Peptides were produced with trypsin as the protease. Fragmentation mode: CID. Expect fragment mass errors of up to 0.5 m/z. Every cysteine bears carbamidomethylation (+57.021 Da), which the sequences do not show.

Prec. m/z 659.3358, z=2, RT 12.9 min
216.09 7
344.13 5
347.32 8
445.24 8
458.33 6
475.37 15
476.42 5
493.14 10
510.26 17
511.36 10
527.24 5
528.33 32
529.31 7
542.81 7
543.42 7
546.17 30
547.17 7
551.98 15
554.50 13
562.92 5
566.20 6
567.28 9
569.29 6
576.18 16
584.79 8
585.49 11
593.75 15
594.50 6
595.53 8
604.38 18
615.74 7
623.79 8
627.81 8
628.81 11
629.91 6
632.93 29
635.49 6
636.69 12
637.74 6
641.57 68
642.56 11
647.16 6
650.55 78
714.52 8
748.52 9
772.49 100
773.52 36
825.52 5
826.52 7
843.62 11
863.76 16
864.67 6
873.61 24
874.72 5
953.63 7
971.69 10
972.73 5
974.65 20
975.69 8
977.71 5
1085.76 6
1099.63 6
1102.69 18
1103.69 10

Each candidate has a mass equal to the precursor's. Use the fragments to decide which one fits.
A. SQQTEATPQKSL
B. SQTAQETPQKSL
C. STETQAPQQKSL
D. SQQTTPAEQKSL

SQQTTPAEQKSL, choice D. Matched b and y fragment ions: 14 for A, 10 for B, 8 for C and 18 for D.

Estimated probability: 0.99
Peak labels: 216.09: b2, 344.13: b3, 347.32: y3, 445.24: b4, 458.33: y4-NH3, 475.37: y4, 476.42: y4 13C, 528.33: b5-H2O, 546.17: b5, 547.17: b5 13C, 551.98: y10^2, 604.38: y5, 650.55: precursor-H2O^2, 714.52: b7, 772.49: y7, 773.52: y7 13C, 825.52: b8-H2O, 826.52: b8-NH3, 843.62: b8, 873.61: y8, 874.72: y8 13C, 953.63: b9-H2O, 974.65: y9, 975.69: y9 13C, 1099.63: b10, 1102.69: y10, 1103.69: y10 13C